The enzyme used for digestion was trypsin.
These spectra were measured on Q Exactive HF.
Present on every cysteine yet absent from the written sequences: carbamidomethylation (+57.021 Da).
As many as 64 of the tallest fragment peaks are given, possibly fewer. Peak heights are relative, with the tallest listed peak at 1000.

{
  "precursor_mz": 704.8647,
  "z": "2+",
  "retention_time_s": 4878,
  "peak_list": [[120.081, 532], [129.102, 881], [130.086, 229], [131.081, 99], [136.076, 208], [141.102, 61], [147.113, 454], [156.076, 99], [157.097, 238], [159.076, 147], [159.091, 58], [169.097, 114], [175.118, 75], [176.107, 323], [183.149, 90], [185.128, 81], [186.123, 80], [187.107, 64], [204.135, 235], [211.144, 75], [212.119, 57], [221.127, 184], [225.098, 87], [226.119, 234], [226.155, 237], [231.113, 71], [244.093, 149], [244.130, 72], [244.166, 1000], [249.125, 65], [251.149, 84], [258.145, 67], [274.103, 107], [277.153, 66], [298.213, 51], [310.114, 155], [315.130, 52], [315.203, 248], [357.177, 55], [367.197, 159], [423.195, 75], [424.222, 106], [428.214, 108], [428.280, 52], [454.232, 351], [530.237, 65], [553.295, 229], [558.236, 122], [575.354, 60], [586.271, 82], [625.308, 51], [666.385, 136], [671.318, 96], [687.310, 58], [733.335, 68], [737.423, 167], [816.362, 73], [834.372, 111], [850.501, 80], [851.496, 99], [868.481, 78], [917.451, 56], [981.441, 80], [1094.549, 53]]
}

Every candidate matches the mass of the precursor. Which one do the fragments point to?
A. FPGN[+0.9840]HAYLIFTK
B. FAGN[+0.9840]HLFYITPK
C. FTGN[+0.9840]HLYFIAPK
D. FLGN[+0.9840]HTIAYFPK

Answer: C, FTGN[+0.9840]HLYFIAPK. Matched fragment ions of the b and y series: 1 for A, 2 for B, 12 for C and 4 for D.

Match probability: 0.95
Ion assignments: {"120.081": "imm. F", "129.102": "y1-H2O", "130.086": "y1-NH3", "136.076": "imm. Y", "147.113": "y1", "221.127": "a2", "226.155": "y2-H2O", "231.113": "b2-H2O", "244.166": "y2", "249.125": "b2", "274.103": "int. TGN[+0.9840]", "310.114": "int. GN[+0.9840]H", "315.203": "y3", "423.195": "int. GN[+0.9840]HL", "424.222": "int. LYF", "428.280": "y4", "530.237": "a5", "558.236": "b5", "575.354": "y5", "671.318": "b6", "816.362": "b7-H2O", "834.372": "b7", "851.496": "y7", "981.441": "b8", "1094.549": "b9"}